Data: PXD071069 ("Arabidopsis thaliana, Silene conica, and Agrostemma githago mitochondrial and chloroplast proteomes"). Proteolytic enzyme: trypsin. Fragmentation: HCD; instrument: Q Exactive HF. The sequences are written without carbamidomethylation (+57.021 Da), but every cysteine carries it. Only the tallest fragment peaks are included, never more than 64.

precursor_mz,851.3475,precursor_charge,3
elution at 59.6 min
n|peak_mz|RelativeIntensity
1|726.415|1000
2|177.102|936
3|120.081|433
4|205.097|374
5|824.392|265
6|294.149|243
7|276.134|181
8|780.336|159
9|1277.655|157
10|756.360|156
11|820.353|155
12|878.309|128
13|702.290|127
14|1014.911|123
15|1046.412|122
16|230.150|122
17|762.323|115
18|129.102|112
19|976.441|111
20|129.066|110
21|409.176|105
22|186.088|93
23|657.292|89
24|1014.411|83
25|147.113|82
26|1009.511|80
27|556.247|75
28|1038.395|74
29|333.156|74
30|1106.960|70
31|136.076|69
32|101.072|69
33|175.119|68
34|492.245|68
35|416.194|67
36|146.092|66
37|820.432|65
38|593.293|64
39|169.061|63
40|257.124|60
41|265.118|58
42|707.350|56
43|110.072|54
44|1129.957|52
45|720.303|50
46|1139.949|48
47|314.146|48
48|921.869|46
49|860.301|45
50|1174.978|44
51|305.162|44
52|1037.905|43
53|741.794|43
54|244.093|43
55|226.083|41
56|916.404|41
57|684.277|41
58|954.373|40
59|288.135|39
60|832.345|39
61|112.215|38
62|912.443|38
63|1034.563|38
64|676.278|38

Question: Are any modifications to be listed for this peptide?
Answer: Yes, the peptide is modified: oxidation on M21.

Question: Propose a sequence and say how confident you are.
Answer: GFAGQGQEDCHCTQGVYTFDM(ox)K - high

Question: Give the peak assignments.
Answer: 101.072 = imm(Q) | 110.072 = imm(H) | 120.081 = imm(F) | 129.066 = int. AG | 129.102 = y1-H2O+ | 136.076 = imm(Y) | 147.113 = y1+ | 177.102 = a2+ | 186.088 = int. GQ | 205.097 = b2+ | 230.150 = y2-CH4SO+ | 257.124 = int. AGQ | 265.118 = int. YT | 276.134 = b3+ | 294.149 = y2+ | 305.162 = a4+ | 314.146 = int. QGQ | 333.156 = b4+ | 409.176 = y3+ | 492.245 = y4-CH4SO+ | 556.247 = y4+ | 593.293 = y5-CH4SO+ | 657.292 = y5+ | 756.360 = y6-CH4SO+ | 820.353 = y6+ | 832.345 = y21+++ | 912.443 = y8-CH4SO+ | 976.441 = y8+ | 1014.411 = y17-CH4SO++ | 1014.911 = y17-CH4SO++ iso1 | 1037.905 = y17-NH3++ | 1046.412 = y17++ | 1129.957 = b20++